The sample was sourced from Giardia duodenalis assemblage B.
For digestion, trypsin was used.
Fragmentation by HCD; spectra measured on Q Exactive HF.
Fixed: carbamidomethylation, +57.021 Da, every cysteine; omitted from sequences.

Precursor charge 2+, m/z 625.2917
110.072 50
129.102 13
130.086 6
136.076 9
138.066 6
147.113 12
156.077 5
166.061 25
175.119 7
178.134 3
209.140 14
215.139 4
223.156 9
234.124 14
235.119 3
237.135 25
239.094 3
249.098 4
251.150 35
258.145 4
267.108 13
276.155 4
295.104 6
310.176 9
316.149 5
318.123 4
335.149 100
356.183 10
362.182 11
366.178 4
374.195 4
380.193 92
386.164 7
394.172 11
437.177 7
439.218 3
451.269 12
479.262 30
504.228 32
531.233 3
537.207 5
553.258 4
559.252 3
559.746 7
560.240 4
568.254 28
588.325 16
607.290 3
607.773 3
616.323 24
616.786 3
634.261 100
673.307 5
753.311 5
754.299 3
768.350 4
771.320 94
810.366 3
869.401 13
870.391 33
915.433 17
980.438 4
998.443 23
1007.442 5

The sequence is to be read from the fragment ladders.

Given a precursor m/z of 625.2917 and a charge of 2+, the neutral mass equals 1248.569 Da.

Here is the y series, read from the C-terminus and starting from water plus a proton (19.018):
y1 175.119: +156.101 = R
y2 335.149: +160.030 = C(+57.02)
y4 537.207: +202.058 = a gap (could be A + M, or D + S, in either order)
y5 634.261: +97.054 = P
y6 771.320: +137.059 = H
y7 870.391: +99.071 = V
y8 1007.442: +137.051 = H
Going from the last y ion to the whole peptide (MH+): 242.13 = a gap (could be E + L/I, or K + N, in either order)

b series, N-terminal end first, starting from the mass of a proton (1.007):
b? 380.193: +379.186 = residues left unassigned
b? 479.262: +99.069 = V
b? 616.323: +137.061 = H
b? 915.433: +299.110 = residues left unassigned
What remains between the final b ion and the whole peptide (MH+, less water)? 316.13 = a gap (could be C(+57.02) + R, in either order)

The steps fix <242.13>HVHP<202.058>CR, where a mass stands for residues that they leave open.

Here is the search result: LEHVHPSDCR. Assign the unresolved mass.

242.13 = LE (calculated 242.127)
202.058 = SD (calculated 202.059)
Whole peptide: calculated 1248.567 Da, measured 1248.569.

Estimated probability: 0.99
Marked peaks: 175.119: y1+, 335.149: y2+, 537.207: y4+, 634.261: y5+, 771.320: y6+, 386.164: y6++, 870.391: y7+, 1007.442: y8+, 504.228: y8++, 380.193: b3+, 479.262: b4+, 616.323: b5+, 915.433: b8+, 318.123: y2-NH3+, 753.311: y6-H2O+, 754.299: y6-NH3+, 559.746: y9-H2O++, 560.240: y9-NH3++, 362.182: b3-H2O+, 215.139: a2+, 451.269: a4+, 588.325: a5+, 209.140: internal HV-CO, 235.119: internal HP, 237.135: internal HV, 249.098: internal EH-H2O, 267.108: internal EH, 366.178: internal EHV, 374.195: internal HVH, 437.177: internal HPSD, 110.072: imm H